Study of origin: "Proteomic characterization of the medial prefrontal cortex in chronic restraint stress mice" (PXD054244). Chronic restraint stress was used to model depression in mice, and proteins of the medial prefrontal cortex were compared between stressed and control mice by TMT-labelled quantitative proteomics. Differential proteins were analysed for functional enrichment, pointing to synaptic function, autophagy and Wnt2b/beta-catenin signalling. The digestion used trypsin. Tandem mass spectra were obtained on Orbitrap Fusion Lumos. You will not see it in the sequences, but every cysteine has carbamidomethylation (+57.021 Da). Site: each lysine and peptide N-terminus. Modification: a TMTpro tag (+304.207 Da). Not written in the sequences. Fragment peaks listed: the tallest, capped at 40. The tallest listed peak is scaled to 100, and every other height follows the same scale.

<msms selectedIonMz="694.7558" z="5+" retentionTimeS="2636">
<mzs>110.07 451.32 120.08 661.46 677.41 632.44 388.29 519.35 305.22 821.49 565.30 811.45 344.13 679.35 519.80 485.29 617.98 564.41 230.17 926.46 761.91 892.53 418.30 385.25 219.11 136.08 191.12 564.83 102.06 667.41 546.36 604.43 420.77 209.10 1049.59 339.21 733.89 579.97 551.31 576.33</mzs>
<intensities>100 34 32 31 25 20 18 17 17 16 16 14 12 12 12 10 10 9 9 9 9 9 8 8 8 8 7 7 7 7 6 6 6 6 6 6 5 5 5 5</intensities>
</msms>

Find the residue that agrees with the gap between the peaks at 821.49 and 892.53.
It works out to 71.04, which fits alanine (A) (residue mass 71.04).

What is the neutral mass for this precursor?
Applying (m/z − 1.00728) × 5 yields 3468.743 Da.

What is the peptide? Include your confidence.
LTIHAECPMHLEDFPMDVHACPLK (prob. 0.99)

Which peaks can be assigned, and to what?
102.06 imm. E, 110.07 imm. H, 120.08 imm. F, 209.10 internal-HA, 305.22 tag ion, 344.13 internal-PMD, 385.25 b4(2+), 418.30 b1, 420.77 b5(2+), 451.32 y1, 485.29 b6(2+), 519.35 b2, 564.41 y2, 564.83 y7(2+), 565.30 b7(2+), 604.43 a3, 617.98 b13(3+), 632.44 b3, 661.46 y3, 679.35 b9(2+), 821.49 y4, 892.53 y5, 926.46 b13(2+)

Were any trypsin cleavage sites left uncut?
Count: 0.

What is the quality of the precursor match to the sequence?
A theoretical m/z of 694.7535 puts the error at +3.3 ppm.

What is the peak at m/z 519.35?
That peak, m/z 519.35, is b2: the first 2 residues (LT), charge 1+.

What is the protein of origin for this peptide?
Gamma-aminobutyric acid receptor subunit alpha-3 (Gabra3, P26049), residues 185 to 208.